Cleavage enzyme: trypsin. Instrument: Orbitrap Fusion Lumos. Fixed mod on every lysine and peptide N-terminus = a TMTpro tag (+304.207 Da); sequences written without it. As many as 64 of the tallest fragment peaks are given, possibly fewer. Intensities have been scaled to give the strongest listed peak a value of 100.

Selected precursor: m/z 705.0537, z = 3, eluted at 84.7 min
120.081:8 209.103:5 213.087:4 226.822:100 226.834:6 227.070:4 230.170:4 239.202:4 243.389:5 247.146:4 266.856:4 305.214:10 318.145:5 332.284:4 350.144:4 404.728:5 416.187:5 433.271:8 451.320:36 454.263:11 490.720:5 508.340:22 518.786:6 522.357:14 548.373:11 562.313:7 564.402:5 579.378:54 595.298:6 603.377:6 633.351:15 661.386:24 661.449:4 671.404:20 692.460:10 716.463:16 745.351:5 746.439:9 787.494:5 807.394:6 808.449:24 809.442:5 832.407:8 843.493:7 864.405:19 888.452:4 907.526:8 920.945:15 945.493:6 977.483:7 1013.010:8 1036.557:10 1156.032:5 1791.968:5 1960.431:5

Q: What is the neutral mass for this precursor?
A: The m/z less the proton mass (1.00728), all multiplied by 3, is 2112.139 Da.

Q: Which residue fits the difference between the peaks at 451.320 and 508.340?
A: The distance between the peaks is 57.020, which fits the residue mass of glycine (G), 57.021.

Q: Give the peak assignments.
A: 451.320 (y1 +K); 508.340 (y2 +G); 671.404 (y3 +Y); 843.493 (y5 +TA); 661.386 (b3 +INE); 808.449 (b4 +F); 907.526 (b5 +V); 1036.557 (b6 +E); 595.298 (y8-NH3^2+); 120.081 (immonium F); 305.214 (tag ion)

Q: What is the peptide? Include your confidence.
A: {"INEFVEAYTAYGK": "high"}
Probable second peptide in the scan: AGEALM(+15.99)DGPTNPHDILAVLGAK [z=4] - 433.271 (b2); 522.357 (y2); 562.313 (b3); 579.378 (y3); 633.351 (b4); 692.460 (y4); 746.439 (b5)